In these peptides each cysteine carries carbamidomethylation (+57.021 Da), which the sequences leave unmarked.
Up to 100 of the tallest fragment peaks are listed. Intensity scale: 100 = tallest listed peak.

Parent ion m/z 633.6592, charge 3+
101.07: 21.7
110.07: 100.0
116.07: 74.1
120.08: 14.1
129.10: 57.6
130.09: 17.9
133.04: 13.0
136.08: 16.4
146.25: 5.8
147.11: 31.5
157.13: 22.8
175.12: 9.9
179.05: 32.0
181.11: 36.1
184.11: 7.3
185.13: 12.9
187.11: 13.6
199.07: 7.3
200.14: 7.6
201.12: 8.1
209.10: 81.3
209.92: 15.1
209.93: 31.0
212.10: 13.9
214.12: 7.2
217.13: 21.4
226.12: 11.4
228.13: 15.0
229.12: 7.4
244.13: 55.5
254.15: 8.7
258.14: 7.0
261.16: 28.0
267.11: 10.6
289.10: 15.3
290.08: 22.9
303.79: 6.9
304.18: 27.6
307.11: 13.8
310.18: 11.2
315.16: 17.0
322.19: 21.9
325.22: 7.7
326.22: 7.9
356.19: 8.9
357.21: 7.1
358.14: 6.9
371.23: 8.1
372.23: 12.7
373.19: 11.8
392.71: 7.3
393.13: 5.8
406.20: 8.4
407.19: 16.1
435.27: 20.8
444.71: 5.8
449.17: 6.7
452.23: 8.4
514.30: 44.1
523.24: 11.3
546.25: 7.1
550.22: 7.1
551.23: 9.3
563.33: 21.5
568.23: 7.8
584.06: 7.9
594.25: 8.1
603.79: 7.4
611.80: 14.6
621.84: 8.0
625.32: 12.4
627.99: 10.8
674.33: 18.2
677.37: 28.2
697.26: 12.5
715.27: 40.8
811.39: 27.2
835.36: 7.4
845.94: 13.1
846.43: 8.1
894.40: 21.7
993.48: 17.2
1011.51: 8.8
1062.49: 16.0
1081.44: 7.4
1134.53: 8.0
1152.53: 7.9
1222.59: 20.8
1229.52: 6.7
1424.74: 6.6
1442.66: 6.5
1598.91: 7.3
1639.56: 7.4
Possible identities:
1. HALLQNPNSLHCPGVNK (prob. 0.99)
Calculated mass: 1897.9581 Da
Precursor mass error: -1.2 ppm
Matched intensity: 53%
Source protein: Uncharacterized protein LOC116289652 (LOC116289652, A0A6P8HII3)
Position in protein: 436-452
Measured neutral mass: 1897.956 Da
Order not fixed by the main ion series: H1-A2, P7-N8, S9-L10, P13-V15
Identified fragments: 101.07 -> immonium Q, 110.07 -> immonium H, 129.10 -> y1-H2O, 130.09 -> y1-NH3, 133.04 -> immonium C(cam), 147.11 -> y1, 157.13 -> AL-CO internal, 181.11 -> a2, 184.11 -> NP-CO internal, 185.13 -> AL internal, 201.12 -> SL internal, 209.10 -> b2, 212.10 -> NP internal, 214.12 -> VN internal, 244.13 -> y2-NH3, 254.15 -> PGV internal, 261.16 -> y2, 304.18 -> b3-H2O, 315.16 -> NSL internal, 322.19 -> b3, 356.19 -> LQN internal, 406.20 -> y7++, 435.27 -> b4, 452.23 -> NSLH internal, 514.30 -> y5, 563.33 -> b5, 611.80 -> y11++, 627.99 -> precursor-NH3+++, 674.33 -> y6, 677.37 -> b6, 811.39 -> y7, 845.94 -> y15++, 1011.51 -> y9, 1222.59 -> y11

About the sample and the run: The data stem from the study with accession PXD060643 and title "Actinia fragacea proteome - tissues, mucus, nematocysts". The sample was taken from Actinia fragacea. Conditions of this sample: extract: SDT buffer protein extract, trypsin digest. The enzyme used for digestion was trypsin. Note that the data were acquired on Q Exactive HF with HCD fragmentation.